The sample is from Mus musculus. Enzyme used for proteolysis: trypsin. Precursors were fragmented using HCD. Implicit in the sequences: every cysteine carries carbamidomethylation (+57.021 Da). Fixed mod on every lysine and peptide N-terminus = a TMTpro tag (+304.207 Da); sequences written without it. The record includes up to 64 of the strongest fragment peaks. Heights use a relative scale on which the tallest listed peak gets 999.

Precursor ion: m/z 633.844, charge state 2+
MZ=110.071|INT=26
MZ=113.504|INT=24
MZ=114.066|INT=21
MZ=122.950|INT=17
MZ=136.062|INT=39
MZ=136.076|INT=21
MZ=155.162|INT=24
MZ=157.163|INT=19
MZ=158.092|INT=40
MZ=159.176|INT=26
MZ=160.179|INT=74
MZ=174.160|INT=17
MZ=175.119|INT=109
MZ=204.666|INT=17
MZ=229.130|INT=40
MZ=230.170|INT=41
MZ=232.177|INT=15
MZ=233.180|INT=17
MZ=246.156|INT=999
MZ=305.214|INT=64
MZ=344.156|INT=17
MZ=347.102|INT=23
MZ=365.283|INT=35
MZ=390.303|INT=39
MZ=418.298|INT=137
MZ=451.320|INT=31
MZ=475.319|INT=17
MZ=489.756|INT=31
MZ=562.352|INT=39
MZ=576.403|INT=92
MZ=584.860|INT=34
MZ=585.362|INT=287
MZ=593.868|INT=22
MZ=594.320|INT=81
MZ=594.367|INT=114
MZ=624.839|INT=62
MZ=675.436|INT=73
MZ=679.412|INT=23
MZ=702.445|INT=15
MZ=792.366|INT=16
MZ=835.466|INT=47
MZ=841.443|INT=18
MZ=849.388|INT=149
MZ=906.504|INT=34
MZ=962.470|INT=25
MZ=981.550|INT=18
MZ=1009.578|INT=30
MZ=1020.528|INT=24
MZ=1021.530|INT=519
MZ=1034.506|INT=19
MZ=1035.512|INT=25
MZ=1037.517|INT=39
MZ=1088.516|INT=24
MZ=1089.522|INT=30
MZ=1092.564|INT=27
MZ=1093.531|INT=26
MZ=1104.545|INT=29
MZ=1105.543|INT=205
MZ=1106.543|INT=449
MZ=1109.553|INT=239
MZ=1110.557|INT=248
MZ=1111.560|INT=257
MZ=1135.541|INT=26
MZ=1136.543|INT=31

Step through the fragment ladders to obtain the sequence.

The precursor at m/z 633.844, charge 2+, has a neutral mass of 1265.673 Da.

y-ion ladder, read starting at the C-terminus, from H2O plus a proton (19.018):
y1 175.119: +156.101 = R
y2 246.156: +71.037 = A
y 792.366: +546.210 = an unresolved gap
y 849.388: +57.022 = G
The whole peptide (MH+) lies 417.29 above the last y ion, matching L/I with the terminal +304.21

Here is the b series, read from the N-terminus and starting from a proton (1.007):
b1 418.298: +417.291 = L/I with the terminal +304.21
b2 475.319: +57.021 = G
b3 562.352: +87.033 = S
b4 675.436: +113.084 = L/I
b5 835.466: +160.030 = C(+57.02)
b6 906.504: +71.038 = A
b7 1021.530: +115.026 = D
b8 1092.564: +71.034 = A
MH+ - H2O - last b ion: 156.11 = R

So the match is IGSLCADAR, and its mass works out to 1265.672 Da. The ladders do not distinguish L from I.

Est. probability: 0.99
Labelled peaks: 158.092 = y1-NH3, 175.119 = y1, 229.130 = y2-NH3, 246.156 = y2, 305.214 = cleaved tag, 344.156 = y3-NH3, 347.102 = internal-CAD, 390.303 = a1, 418.298 = b1, 475.319 = b2, 562.352 = b3, 624.839 = precursor-H2O++, 675.436 = b4, 792.366 = y7, 835.466 = b5, 849.388 = y8, 906.504 = b6, 1021.530 = b7, 1092.564 = b8